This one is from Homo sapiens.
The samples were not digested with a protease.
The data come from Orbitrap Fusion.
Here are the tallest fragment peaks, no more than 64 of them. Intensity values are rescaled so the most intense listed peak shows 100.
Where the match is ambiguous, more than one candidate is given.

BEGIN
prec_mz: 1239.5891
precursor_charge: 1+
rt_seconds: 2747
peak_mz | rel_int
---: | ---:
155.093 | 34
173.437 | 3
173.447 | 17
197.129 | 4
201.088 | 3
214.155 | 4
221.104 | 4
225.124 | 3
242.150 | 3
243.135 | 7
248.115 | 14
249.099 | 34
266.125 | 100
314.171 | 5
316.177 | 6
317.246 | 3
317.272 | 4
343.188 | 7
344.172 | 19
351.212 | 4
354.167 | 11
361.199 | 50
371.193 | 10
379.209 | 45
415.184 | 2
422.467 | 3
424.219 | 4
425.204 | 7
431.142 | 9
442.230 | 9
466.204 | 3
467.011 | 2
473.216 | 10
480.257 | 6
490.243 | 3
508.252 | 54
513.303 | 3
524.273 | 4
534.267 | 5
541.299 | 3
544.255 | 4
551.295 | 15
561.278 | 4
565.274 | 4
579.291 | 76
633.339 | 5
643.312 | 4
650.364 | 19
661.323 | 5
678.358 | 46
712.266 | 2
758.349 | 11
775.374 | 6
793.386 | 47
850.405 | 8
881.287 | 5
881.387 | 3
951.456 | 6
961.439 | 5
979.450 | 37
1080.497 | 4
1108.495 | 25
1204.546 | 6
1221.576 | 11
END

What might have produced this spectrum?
{"HQIEAVDGEEL": "very strong, 99%"}

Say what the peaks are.
266.13 b2 | 379.21 b3 | 508.25 b4 | 579.29 b5 | 678.36 b6 | 793.39 b7 | 850.41 b8 | 979.45 b9 | 1108.50 b10 | 243.14 y2-H2O | 561.28 b5-H2O | 775.37 b7-H2O | 961.44 b9-H2O | 351.21 a3 | 480.26 a4 | 551.30 a5 | 650.36 a6 | 951.46 a9 | 1080.50 a10 | 1221.58 prec-H2O | 201.09 internal EA | 214.16 internal QI-CO | 242.15 internal QI | 314.17 internal IEA | 371.19 internal QIE | 415.18 internal EAVD | 431.14 internal DGEE | 442.23 internal QIEA

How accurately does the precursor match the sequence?
The calculated m/z is 1239.5852, so the error is +3.2 ppm.